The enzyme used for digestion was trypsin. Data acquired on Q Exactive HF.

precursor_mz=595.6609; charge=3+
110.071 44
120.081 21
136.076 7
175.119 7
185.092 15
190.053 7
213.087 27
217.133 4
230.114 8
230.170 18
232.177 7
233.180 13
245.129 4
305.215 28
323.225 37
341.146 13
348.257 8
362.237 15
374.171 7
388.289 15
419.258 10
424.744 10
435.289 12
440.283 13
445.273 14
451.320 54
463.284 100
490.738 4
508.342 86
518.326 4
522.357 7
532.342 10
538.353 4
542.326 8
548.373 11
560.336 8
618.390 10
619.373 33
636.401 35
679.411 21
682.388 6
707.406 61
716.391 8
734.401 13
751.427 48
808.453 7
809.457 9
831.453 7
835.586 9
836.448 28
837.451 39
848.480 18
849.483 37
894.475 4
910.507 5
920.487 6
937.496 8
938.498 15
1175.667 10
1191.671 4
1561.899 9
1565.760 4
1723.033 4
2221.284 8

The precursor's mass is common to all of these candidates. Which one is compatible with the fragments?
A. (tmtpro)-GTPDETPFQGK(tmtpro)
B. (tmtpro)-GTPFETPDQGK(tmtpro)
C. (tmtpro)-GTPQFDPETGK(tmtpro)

B
Matching the b and y ions to the spectrum gives 6 for A, 12 for B and 5 for C.

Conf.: confident
Fragment ions:
- immonium F, 120.081
- PD-CO internal, 185.092
- PD internal, 213.087
- PF-CO internal, 217.133
- PF internal, 245.129
- tag ion, 305.215
- PDQ internal, 341.146
- b1, 362.237
- PFE internal, 374.171
- y5(2+), 424.744
- a2, 435.289
- b2-H2O, 445.273
- y1, 451.320
- b2, 463.284
- y2, 508.342
- a3, 532.342
- b3-H2O, 542.326
- b3, 560.336
- y3-H2O, 618.390
- y3-NH3, 619.373
- y3, 636.401
- a4, 679.411
- b4, 707.406
- y4-NH3, 734.401
- y4, 751.427
- a5, 808.453
- y5-NH3, 831.453
- b5, 836.448
- y5, 848.480
- b6, 937.496